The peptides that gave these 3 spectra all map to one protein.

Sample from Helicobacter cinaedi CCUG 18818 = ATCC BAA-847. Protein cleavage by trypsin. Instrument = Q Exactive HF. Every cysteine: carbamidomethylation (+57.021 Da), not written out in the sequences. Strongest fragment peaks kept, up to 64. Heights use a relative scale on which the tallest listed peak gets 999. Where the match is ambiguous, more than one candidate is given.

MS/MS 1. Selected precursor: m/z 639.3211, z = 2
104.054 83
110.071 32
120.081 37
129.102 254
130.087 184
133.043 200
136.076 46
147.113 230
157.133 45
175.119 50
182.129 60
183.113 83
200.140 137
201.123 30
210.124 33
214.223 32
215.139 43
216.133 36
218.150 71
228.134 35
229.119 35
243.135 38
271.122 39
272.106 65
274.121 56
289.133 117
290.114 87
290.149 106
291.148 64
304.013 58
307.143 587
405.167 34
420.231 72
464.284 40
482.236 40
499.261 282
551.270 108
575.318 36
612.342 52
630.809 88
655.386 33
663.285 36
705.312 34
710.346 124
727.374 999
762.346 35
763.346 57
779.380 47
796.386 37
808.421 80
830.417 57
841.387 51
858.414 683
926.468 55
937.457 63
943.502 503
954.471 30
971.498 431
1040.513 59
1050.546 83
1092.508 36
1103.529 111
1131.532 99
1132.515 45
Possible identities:
- RLNDIDMLCK, probability 99%
What each peak is: imm(M) 104.054, y1-H2O 129.102, y1-NH3 130.087, imm(C(cam)) 133.043, y1 147.113, internal-DI-CO 201.123, internal-DI 229.119, internal-LC 274.121, y2-H2O 289.133, y2-NH3 290.114, y2 307.143, y3 420.231, b4-NH3 482.236, b4 499.261, y4 551.270, b5 612.342, prec-NH3 2+ 630.809, b6-NH3 710.346, b6 727.374, y6-NH3 762.346, y6 779.380, a7 830.417, b7-NH3 841.387, b7 858.414, a8 943.502, b8-NH3 954.471, b8 971.498, y9-H2O 1103.529, b9 1131.532
Likely interfering peptide: QVLESQEFVAK, charge 2, m/z 639.34; its peaks: y2 218.150, b2 228.134, y4 464.284, y7 808.421, y8 937.457, y9 1050.546

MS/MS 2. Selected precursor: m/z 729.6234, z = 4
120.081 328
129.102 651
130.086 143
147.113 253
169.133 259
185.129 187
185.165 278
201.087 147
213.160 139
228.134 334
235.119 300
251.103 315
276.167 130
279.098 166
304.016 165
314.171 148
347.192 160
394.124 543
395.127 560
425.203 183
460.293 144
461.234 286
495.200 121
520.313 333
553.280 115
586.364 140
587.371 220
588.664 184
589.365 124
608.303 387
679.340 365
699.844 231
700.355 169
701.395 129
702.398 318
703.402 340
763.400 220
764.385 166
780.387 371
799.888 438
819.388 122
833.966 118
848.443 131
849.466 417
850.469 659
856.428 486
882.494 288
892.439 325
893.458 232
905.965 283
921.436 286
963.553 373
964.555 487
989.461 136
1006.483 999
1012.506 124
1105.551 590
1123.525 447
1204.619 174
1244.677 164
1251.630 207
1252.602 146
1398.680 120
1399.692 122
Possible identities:
- KLFATSDENVVIAEFKDDLTAFNAEK, probability 99%
What each peak is: imm(F) 120.081, y1-H2O 129.102, y1-NH3 130.086, y1 147.113, internal-IA 185.129, internal-VI-CO 185.165, internal-AE 201.087, internal-VI 213.160, internal-IAE 314.171, y3 347.192, b4 460.293, y4 461.234, b10 2+ 553.280, y5 608.303, y6 679.340, y12 2+ 699.844, b7 763.400, y7 780.387, y14 2+ 799.888, y15 2+ 856.428, b8 892.439, y16 2+ 905.965, b9-NH3 989.461, b9 1006.483, b10 1105.551, y10 1123.525, b11 1204.619, y11 1251.630, y12 1398.680, y12 isotope 1399.692

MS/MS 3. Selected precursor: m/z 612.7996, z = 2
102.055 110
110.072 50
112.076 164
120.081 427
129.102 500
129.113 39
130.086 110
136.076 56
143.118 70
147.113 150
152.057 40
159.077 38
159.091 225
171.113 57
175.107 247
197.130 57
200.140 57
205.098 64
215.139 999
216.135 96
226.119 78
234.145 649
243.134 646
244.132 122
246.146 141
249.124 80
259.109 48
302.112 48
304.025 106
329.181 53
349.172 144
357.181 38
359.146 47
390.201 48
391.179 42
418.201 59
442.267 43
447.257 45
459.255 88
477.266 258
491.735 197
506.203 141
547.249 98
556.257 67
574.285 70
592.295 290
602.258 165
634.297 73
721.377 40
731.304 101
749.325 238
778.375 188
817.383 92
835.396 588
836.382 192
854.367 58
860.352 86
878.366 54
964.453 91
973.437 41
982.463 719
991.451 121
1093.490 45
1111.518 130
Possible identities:
- LEFGWDKDSK, probability 99%
What each peak is: imm(E) 102.055, imm(F) 120.081, y1-H2O 129.102, y1-NH3 130.086, y1 147.113, imm(W) 159.091, internal-FG 205.098, a2 215.139, y2-H2O 216.135, y2 234.145, b2 243.134, internal-WD 302.112, y3 349.172, b3 390.201, internal-FGW 391.179, y7 2+ 418.201, y4-H2O 459.255, y4 477.266, y8 2+ 491.735, internal-FGWD 506.203, y9-H2O 2+ 547.249, y9 2+ 556.257, y5-H2O 574.285, y5 592.295, y6 778.375, y7-H2O 817.383, y7 835.396, y8-H2O 964.453, b8-H2O 973.437, y8 982.463, b8 991.451, y9-H2O 1093.490

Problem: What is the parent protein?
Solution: Phosphoribosylaminoimidazole-succinocarboxamide synthase (purC, A0ABN0BBS4).

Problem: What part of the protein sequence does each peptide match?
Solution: KLFATSDENVVIAEFKDDLTAFNAEK (14-39), RLNDIDMLCK (73-82), LEFGWDKDSK (179-188).

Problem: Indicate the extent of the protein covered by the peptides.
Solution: A total of 46 of 237 residues (19%).